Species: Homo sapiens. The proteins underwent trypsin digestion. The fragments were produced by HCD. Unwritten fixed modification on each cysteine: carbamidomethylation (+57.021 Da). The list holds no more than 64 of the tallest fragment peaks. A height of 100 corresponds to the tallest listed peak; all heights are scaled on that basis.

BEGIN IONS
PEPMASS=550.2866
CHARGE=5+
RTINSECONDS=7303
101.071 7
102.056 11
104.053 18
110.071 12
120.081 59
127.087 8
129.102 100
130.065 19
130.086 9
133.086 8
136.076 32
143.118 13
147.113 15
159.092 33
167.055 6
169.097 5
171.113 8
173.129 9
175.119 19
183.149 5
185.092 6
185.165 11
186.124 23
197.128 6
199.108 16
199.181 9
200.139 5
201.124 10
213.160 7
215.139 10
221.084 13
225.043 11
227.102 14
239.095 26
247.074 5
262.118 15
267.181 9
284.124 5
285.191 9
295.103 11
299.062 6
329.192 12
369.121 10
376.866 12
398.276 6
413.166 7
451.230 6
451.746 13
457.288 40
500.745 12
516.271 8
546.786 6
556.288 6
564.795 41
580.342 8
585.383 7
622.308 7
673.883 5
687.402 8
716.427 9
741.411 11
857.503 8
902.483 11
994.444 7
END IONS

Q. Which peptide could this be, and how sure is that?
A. GKVLIDIREYWMDPEGEMKPGRK (0.99)

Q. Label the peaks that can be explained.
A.
- 102.056: immonium E
- 104.053: immonium M
- 129.102: y1-H2O
- 130.086: y1-NH3
- 136.076: immonium Y
- 147.113: y1
- 159.092: immonium W
- 169.097: b2-NH3
- 186.124: b2
- 267.181: b3-H2O
- 284.124: PEG internal
- 285.191: b3
- 376.866: y10^3
- 398.276: b4
- 413.166: PEGE internal
- 451.746: y8^2
- 457.288: y4
- 516.271: y9^2
- 564.795: y10^2
- 585.383: y5
- 622.308: y11^2
- 716.427: y6
- 902.483: y8

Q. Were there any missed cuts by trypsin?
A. The number of missed sites is 3: after K2, R8 and R22.

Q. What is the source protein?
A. Activated RNA polymerase II transcriptional coactivator p15 (SUB1, P53999), residues 79 to 101.

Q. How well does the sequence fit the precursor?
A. The m/z should be 550.2860 in theory, so the error is +1.1 ppm.

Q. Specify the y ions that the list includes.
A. y1, y4, y5, y6, y8, y9, y10 and y11.